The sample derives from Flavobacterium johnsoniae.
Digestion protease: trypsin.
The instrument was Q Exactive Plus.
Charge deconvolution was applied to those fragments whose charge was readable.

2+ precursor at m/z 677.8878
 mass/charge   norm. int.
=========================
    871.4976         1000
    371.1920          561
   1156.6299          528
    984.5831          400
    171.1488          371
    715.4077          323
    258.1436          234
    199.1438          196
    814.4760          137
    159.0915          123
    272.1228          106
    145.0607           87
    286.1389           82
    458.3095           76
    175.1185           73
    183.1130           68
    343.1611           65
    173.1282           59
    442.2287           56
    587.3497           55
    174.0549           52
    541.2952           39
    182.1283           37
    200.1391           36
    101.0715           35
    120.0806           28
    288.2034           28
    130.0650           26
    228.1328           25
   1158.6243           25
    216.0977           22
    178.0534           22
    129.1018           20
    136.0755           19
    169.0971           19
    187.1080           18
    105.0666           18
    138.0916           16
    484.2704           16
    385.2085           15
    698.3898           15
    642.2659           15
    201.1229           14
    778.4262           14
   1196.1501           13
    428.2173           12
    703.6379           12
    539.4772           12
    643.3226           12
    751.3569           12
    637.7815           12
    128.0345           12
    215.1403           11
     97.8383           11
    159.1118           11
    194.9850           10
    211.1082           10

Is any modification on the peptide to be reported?
Yes. To be listed: carbamidomethylation on D3.

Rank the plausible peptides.
VVD[Carbamidomethyl]LGVQEGIIR
Probability: 0.90
Other candidates: -

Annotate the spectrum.
y1 = 175.1185, y2 = 288.2034, y4 = 458.3095, y5 = 587.3497, y6 = 715.4077, y7 = 814.4760, y8 = 871.4976, y9 = 984.5831, y10 = 1156.6299, b2 = 199.1438, b3 = 371.1920, b4 = 484.2704, b5 = 541.2952, a2 = 171.1488, internal VQ-CO = 200.1391, internal VQ = 228.1328, internal D[Carbamidomethyl]L-CO = 258.1436, internal VD[Carbamidomethyl] = 272.1228, internal D[Carbamidomethyl]L = 286.1389, internal D[Carbamidomethyl]LG = 343.1611, internal VD[Carbamidomethyl]L = 385.2085, internal VD[Carbamidomethyl]LG = 442.2287, immonium Q = 101.0715